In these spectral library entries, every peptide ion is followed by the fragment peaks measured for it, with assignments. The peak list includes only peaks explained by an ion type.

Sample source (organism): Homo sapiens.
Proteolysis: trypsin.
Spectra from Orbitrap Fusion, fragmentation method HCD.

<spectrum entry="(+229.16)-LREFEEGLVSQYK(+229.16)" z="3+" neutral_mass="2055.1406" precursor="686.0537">
<peaks>
  <peak mz="754.427" intensity="100" assignment="y4"/>
  <peak mz="539.337" intensity="87" assignment="y2"/>
  <peak mz="545.788" intensity="81" assignment="b7 2+"/>
  <peak mz="376.274" intensity="72" assignment="y1"/>
  <peak mz="602.331" intensity="56" assignment="b8 2+"/>
  <peak mz="230.169" intensity="56" assignment="whole tag"/>
  <peak mz="1175.657" intensity="50" assignment="a8"/>
  <peak mz="1090.569" intensity="48" assignment="b7"/>
  <peak mz="1203.655" intensity="35" assignment="b8"/>
  <peak mz="667.396" intensity="25" assignment="y3"/>
  <peak mz="1073.542" intensity="24" assignment="b7-NH3"/>
  <peak mz="517.278" intensity="24" assignment="b6 2+"/>
  <peak mz="650.368" intensity="21" assignment="y3-NH3"/>
  <peak mz="853.494" intensity="20" assignment="y5"/>
  <peak mz="452.756" intensity="19" assignment="b5 2+"/>
  <peak mz="651.863" intensity="18" assignment="b9 2+"/>
  <peak mz="216.097" intensity="18" assignment="internal-SQ"/>
  <peak mz="1274.726" intensity="16" assignment="a9"/>
  <peak mz="136.075" intensity="13" assignment="imm Y"/>
  <peak mz="120.080" intensity="12" assignment="imm F"/>
  <peak mz="1033.546" intensity="12" assignment="b6"/>
  <peak mz="737.405" intensity="12" assignment="y4-NH3"/>
  <peak mz="887.478" intensity="11" assignment="b5-NH3"/>
  <peak mz="695.383" intensity="11" assignment="b10 2+"/>
  <peak mz="611.369" intensity="11" assignment="b3-NH3"/>
  <peak mz="904.503" intensity="10" assignment="b5"/>
  <peak mz="758.432" intensity="9" assignment="b4-NH3"/>
  <peak mz="1186.626" intensity="8" assignment="b8-NH3"/>
  <peak mz="759.417" intensity="8" assignment="b11 2+"/>
  <peak mz="736.416" intensity="7" assignment="y4-H2O"/>
  <peak mz="1302.716" intensity="6" assignment="b9"/>
  <peak mz="1062.580" intensity="6" assignment="a7"/>
  <peak mz="1005.554" intensity="6" assignment="a6"/>
  <peak mz="1023.607" intensity="6" assignment="y7"/>
  <peak mz="1016.521" intensity="6" assignment="b6-NH3"/>
  <peak mz="680.379" intensity="6" assignment="parent-NH3 3+"/>
  <peak mz="314.701" intensity="6" assignment="b3 2+"/>
  <peak mz="343.251" intensity="6" assignment="b1"/>
  <peak mz="250.181" intensity="5" assignment="b2 2+"/>
  <peak mz="1371.738" intensity="5" assignment="b10-H2O"/>
  <peak mz="369.205" intensity="4" assignment="y4-NH3 2+"/>
</peaks>
</spectrum>
Conf.: near certain, 99%

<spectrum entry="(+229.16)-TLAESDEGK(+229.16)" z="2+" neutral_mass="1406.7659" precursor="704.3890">
<peaks>
  <peak mz="230.169" intensity="100" assignment="whole tag"/>
  <peak mz="331.217" intensity="49" assignment="b1"/>
  <peak mz="562.338" intensity="40" assignment="y3"/>
  <peak mz="846.438" intensity="36" assignment="b6"/>
  <peak mz="433.296" intensity="31" assignment="y2"/>
  <peak mz="444.301" intensity="30" assignment="b2"/>
  <peak mz="764.396" intensity="30" assignment="y5"/>
  <peak mz="964.476" intensity="28" assignment="y7"/>
  <peak mz="644.380" intensity="27" assignment="b4"/>
  <peak mz="515.338" intensity="23" assignment="b3"/>
  <peak mz="1077.560" intensity="21" assignment="y8"/>
  <peak mz="893.440" intensity="20" assignment="y6"/>
  <peak mz="303.222" intensity="20" assignment="a1"/>
  <peak mz="376.274" intensity="16" assignment="y1"/>
  <peak mz="975.481" intensity="15" assignment="b7"/>
  <peak mz="677.365" intensity="13" assignment="y4"/>
  <peak mz="416.307" intensity="12" assignment="a2"/>
  <peak mz="695.386" intensity="10" assignment="parent-H2O 2+"/>
  <peak mz="616.384" intensity="9" assignment="a4"/>
  <peak mz="731.410" intensity="8" assignment="b5"/>
  <peak mz="487.344" intensity="7" assignment="a3"/>
  <peak mz="1032.502" intensity="7" assignment="b8"/>
  <peak mz="947.490" intensity="6" assignment="a7"/>
  <peak mz="544.330" intensity="5" assignment="y3-H2O"/>
  <peak mz="875.428" intensity="4" assignment="y6-H2O"/>
  <peak mz="426.291" intensity="3" assignment="b2-H2O"/>
</peaks>
</spectrum>
Conf.: near certain, 99%